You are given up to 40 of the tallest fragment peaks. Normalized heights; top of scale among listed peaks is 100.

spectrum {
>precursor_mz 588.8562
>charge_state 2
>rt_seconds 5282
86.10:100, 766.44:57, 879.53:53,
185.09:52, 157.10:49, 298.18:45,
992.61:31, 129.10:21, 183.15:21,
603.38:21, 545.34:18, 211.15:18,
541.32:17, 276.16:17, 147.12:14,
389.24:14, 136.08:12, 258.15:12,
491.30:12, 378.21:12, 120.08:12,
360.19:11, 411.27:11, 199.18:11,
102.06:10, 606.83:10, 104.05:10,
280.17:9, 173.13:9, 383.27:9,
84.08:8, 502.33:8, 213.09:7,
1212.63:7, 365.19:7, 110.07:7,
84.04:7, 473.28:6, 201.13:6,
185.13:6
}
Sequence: SPLLYTLIEK
Confidence: 0.99
Formula: C56H93N11O16; Calculated mass: 1175.6802 Da; Precursor error: +15.0 ppm; Intensity explained: 85%; Bond coverage: 9 of 9; Cleavage: one end was not made by the enzyme
What each peak is: 84.04 = immonium E-H2O; 84.08 = immonium K-NH3; 86.10 = immonium L/I; 102.06 = immonium E; 129.10 = y1-H2O; 136.08 = immonium Y; 147.12 = y1; 157.10 = a2; 183.15 = int(PL-CO); 185.09 = b2; 211.15 = int(PL); 258.15 = y2-H2O; 276.16 = y2; 280.17 = b3-H2O; 298.18 = b3; 360.19 = int(LYT-H2O); 378.21 = int(LYT); 383.27 = a4; 389.24 = y3; 411.27 = b4; 491.30 = int(LLYT); 502.33 = y4; 545.34 = y9++; 603.38 = y5; 766.44 = y6; 879.53 = y7; 992.61 = y8

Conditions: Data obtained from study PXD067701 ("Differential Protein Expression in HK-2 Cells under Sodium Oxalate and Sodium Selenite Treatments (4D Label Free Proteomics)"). The sample analysed here came from Homo sapiens. Sample details: strain: HK-2; material: cells; treatment: sodium oxalate. Enzyme used for proteolysis: trypsin. Run on Q Exactive, fragmented with HCD.